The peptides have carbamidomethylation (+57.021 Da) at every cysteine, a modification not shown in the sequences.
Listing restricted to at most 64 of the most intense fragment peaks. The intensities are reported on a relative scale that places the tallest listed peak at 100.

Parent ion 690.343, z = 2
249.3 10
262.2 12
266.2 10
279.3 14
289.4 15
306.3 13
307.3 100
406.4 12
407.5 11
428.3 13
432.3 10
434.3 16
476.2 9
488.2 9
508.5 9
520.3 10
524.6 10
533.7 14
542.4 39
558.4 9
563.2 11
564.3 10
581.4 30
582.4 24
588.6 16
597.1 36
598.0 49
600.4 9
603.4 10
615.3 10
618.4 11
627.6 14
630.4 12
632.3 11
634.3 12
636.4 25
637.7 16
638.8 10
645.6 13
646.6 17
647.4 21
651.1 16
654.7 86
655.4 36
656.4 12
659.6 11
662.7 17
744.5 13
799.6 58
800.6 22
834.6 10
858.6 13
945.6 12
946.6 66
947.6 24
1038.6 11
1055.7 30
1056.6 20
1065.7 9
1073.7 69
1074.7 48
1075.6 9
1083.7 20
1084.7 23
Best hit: APQHFYNSQPGK[Label:13C(6)]
Reliability: very strong, 99%
PTMs: a heavy SILAC label on K12 | Elemental formula: C56[13C]6H88N18O18 | Theoretical neutral mass: 1378.6725 Da | Share of listed intensity explained: 44% | Cleavages seen: 7 of 11 | Measured neutral mass: 1378.671 Da | Order not shown by the fragments: A1-Q3, P10-K12
Ions assigned:
  307.3 y3
  1073.7 b9
  946.6 y8
  799.6 y7
  1074.7 b9 iso1
  542.4 y9²⁺
  581.4 b5
  636.4 y6
  947.6 y8 iso1
  800.6 y7 iso1
  1083.7 y9
  434.3 b4
  289.4 y3-H2O
  279.3 b3-H2O
  744.5 b6
  858.6 b7
  945.6 b8
  406.4 a4

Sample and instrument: Derived from Saccharomyces cerevisiae. SILAC light/heavy Lys/Arg cultures mixed 1:1, glass-bead lysis under denaturing conditions, Ni-NTA enrichment of ubiquitin conjugates, 10% SDS-PAGE gel slices, in-gel trypsin digestion; LC-MS/MS on LTQ Orbitrap Velos. The sample: material: cells; medium: synthetic complete medium (SILAC light/heavy); time: early logarithmic phase. The proteins were cleaved with trypsin. The mass spectrometer used was LTQ Orbitrap Velos, with CID as the fragmentation method. The fragment scans are low resolution (about ±0.5 m/z).